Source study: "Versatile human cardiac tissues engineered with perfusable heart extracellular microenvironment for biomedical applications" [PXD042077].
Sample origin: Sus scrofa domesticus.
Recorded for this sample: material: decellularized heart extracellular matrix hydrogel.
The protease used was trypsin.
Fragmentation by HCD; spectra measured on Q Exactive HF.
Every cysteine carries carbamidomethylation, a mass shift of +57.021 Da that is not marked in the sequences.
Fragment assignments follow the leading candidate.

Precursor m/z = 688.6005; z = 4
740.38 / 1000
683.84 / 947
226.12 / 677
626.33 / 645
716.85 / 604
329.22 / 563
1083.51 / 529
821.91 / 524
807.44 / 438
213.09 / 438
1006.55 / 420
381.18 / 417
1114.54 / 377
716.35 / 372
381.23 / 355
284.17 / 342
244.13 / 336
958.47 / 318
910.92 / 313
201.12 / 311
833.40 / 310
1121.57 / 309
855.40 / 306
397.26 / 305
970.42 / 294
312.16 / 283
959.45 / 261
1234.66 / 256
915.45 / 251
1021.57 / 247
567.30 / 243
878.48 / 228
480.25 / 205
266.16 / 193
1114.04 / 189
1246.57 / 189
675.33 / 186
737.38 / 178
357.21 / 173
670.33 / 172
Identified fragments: 284.17 y_2 +HK; 397.26 y_3 +L; 626.33 y_11^2; 683.84 y_12^2 +N(deam); 740.38 y_13^2 +L; 821.91 y_14^2 +Y; 958.47 y_16^2 +SW; 1114.04 y_19^2 +PDV; 244.13 b_3 +VSG; 357.21 b_4 +L; 737.38 b_8; 266.16 y_2-H2O; 675.33 y_12-NH3^2; 226.12 b_3-H2O; 329.22 a_4; 312.16 internal PDV; 381.18 internal PAPD; 480.25 internal PAPDV; 1114.54 y_19^2 13C
Interpretation: VSGLPAPDVSWYLN(deam)GRPVQSDDLHK [0.90]
Formula: C123H187N33O39; Mass error: +2.4 ppm; Intensity explained: 53%; Backbone bonds with an ion: 11 of 24; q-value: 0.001; Precursor neutral mass: 2750.373 Da